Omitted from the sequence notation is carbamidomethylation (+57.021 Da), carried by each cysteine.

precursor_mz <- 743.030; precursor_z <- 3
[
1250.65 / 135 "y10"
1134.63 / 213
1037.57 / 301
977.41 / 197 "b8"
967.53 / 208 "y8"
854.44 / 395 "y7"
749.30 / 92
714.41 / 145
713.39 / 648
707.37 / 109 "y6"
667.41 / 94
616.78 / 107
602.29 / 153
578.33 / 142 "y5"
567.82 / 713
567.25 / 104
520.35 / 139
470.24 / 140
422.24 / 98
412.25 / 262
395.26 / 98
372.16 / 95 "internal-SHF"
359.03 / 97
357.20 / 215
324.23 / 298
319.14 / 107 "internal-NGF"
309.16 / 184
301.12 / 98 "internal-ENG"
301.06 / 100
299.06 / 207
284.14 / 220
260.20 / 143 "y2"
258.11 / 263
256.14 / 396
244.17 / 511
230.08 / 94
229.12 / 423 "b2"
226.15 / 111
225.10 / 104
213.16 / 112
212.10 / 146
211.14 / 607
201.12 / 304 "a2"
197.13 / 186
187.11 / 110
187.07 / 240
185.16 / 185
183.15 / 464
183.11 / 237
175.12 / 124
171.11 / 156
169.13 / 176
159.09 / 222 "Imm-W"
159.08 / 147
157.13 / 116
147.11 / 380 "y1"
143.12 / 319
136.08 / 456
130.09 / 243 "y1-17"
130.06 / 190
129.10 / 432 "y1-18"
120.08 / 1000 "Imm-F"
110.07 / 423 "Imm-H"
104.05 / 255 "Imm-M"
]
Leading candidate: IDMVSHFM[+15.9949]PWIFENGFLK 75%; else IDM[+15.9949]VSHFMPWIFENGFLK 15%
Too few site-determining ions to place the modification firmly.
Measured neutral mass: 2226.068 Da

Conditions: Digestion of the proteins employed trypsin. The mass spectrometer used was Q Exactive, with HCD as the fragmentation method.